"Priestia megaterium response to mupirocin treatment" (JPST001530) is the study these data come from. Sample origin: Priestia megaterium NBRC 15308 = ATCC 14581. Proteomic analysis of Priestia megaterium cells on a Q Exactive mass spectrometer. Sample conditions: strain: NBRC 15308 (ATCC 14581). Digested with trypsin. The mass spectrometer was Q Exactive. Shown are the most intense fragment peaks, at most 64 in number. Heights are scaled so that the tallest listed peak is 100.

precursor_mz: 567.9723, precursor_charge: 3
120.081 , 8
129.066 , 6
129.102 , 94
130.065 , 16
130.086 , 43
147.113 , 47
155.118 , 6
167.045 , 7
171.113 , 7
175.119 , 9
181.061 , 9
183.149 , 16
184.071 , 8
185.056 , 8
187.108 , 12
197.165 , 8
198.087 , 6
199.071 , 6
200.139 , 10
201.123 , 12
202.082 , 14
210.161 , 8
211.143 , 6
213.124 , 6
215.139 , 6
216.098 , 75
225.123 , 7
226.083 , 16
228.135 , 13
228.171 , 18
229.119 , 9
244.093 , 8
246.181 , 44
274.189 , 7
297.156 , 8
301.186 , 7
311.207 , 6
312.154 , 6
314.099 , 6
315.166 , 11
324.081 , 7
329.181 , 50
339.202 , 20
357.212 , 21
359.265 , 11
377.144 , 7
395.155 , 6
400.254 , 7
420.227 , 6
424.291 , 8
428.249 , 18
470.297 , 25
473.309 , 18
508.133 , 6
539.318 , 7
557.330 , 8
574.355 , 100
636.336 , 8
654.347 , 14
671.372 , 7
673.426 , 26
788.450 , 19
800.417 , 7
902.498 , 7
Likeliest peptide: KVELSNENDVTNIVK 0.99
PTMs: none; Chemical formula: C72H124N20O27; Precursor error: +0.3 ppm; Bond coverage: 13 of 14; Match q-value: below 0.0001; Source protein: DNA topoisomerase 1 (topA, A0A0B6A6X2); Species: Priestia megaterium; Stretches of unproven order: K1-V2
Matched peaks: 147.113 -> y1; 246.181 -> y2; 359.265 -> y3; 473.309 -> y4; 574.355 -> y5; 673.426 -> y6; 788.450 -> y7; 902.498 -> y8; 228.171 -> b2; 357.212 -> b3; 470.297 -> b4; 557.330 -> b5; 671.372 -> b6; 800.417 -> b7; 129.102 -> y1-H2O; 130.086 -> y1-NH3; 210.161 -> b2-H2O; 211.143 -> b2-NH3; 339.202 -> b3-H2O; 539.318 -> b5-H2O; 654.347 -> b6-NH3; 184.071 -> internal-SN-H2O; 198.087 -> internal-TN-H2O; 200.139 -> internal-NI-CO; 201.123 -> internal-LS; 202.082 -> internal-SN; 216.098 -> internal-TN; 226.083 -> internal-NE-H2O; 228.135 -> internal-NI; 229.119 -> internal-VE; 244.093 -> internal-NE; 297.156 -> internal-LSN-H2O; 315.166 -> internal-LSN; 329.181 -> internal-TNI; 428.249 -> internal-VTNI